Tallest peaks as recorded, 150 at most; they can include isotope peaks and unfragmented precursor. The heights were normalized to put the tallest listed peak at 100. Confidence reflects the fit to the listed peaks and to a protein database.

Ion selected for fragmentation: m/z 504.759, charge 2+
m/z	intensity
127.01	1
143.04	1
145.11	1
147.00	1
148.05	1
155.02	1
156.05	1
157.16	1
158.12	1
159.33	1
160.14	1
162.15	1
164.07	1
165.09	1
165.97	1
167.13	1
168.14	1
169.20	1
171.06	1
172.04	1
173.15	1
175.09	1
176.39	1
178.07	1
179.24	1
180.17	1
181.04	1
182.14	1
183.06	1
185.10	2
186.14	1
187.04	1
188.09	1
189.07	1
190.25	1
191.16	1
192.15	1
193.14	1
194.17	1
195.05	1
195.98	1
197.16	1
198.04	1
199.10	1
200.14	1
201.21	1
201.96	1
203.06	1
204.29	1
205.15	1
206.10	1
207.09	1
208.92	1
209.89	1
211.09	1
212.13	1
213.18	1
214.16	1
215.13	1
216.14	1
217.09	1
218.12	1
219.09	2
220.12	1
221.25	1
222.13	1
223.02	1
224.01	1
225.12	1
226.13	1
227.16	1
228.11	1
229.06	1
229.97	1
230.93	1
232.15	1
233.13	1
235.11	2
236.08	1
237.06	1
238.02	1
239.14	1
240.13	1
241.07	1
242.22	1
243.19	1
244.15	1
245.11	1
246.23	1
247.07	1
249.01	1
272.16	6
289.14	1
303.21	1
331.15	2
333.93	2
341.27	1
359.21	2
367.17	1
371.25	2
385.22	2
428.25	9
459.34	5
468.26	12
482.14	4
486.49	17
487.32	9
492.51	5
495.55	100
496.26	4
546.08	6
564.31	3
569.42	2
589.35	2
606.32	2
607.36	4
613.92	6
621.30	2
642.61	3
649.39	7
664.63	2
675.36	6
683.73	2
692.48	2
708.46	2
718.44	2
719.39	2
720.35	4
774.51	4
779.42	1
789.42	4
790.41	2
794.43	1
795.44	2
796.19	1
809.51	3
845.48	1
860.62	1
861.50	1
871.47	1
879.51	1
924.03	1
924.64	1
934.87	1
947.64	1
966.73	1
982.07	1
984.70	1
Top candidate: YAVSEGVQR
Posterior probability: 98%
Modifications: none | Chemical formula: C43H69N13O15 | Calculated mass: 1007.5036 Da | Share of listed intensity explained: 41% | Bond coverage: 4 of 8 | Source protein: Diaminopimelate decarboxylase (sbnH, A0A0H3K696) | Organism: Staphylococcus aureus | Observed mass: 1007.503 Da | Order not fixed by the main ion series: Y1-A2, S4-E5, V7-R9
Fragment ions: 459.34: y4; 675.36: y6; 774.51: y7; 235.11: b2; 607.36: b6; 589.35: b6-H2O; 495.55: parent-H2O^2

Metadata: Derived from Staphylococcus aureus subsp. aureus str. Newman. Sample details: strain: Newman; material: cells; medium: chemically defined medium without methionine; treatment: methionine addition after methionine deprivation; dose: 10 mM methionine. The digesting enzyme was trypsin. Expect fragment mass errors of up to 0.5 m/z.